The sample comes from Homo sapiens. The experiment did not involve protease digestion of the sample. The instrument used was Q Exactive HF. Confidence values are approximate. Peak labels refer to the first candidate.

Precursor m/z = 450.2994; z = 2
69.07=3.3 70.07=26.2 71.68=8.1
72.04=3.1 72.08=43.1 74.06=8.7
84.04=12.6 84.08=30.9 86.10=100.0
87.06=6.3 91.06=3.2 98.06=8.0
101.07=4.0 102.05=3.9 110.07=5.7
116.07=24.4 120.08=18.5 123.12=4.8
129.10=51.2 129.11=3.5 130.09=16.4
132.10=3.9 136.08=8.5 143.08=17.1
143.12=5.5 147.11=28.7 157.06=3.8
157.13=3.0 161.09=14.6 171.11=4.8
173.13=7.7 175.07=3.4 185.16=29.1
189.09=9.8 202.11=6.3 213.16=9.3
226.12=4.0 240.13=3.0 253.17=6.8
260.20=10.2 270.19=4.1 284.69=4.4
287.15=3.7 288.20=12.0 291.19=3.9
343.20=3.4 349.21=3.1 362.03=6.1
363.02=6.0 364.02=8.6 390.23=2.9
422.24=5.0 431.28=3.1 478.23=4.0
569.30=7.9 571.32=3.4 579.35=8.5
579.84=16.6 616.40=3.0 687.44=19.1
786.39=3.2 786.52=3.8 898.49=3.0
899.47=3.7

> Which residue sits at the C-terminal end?
Lysine, i.e. K.

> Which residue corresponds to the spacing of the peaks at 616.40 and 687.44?
Here the gap is 71.04, a match for alanine (A) with its residue mass of 71.04.

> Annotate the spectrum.
147.11 -> y1 | 616.40 -> y6 | 687.44 -> y7 | 213.16 -> b2 | 129.10 -> y1-H2O | 130.09 -> y1-NH3 | 185.16 -> a2 | 343.20 -> AGTI internal | 72.08 -> imm. V | 74.06 -> imm. T | 84.08 -> imm. K-NH3 | 86.10 -> imm. L/I

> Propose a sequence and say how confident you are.
* IVAGTIVVK (fairly confident)